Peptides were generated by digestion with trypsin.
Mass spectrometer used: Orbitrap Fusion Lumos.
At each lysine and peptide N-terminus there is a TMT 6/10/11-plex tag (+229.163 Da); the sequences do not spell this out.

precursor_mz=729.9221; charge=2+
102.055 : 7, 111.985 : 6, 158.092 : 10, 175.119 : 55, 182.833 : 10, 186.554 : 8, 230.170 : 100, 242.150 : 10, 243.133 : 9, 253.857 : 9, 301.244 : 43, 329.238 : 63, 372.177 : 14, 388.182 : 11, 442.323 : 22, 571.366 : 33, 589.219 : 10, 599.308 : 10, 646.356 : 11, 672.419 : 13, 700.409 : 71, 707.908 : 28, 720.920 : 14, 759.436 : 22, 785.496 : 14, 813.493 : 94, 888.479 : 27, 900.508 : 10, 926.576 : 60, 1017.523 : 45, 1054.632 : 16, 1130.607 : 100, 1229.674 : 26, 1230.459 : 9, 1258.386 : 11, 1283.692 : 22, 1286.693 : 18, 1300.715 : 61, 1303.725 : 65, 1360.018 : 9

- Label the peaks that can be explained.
  m/z 230.17: whole tag
m/z 1130.61: y9
m/z 813.49: b5
m/z 700.41: b4
m/z 329.24: b1
m/z 926.58: b6
m/z 175.12: y1
m/z 1017.52: y8
m/z 301.24: a1
m/z 571.37: b3
m/z 888.48: y7
m/z 759.44: y6
m/z 442.32: b2
m/z 1054.63: b7
m/z 720.92: parent-H2O++
m/z 372.18: int IEE
m/z 785.50: a5
m/z 672.42: a4
m/z 646.36: y5
m/z 388.18: y3-NH3
m/z 242.15: int LQ
m/z 158.09: y1-NH3
m/z 243.13: int IE
m/z 102.06: imm(E)

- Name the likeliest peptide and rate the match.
  VIEELLQTER - secure

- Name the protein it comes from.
  Dynamin-binding protein (DNMBP, E2RP94), residues 795 to 804; the same sequence is also encoded elsewhere (other genes: 5).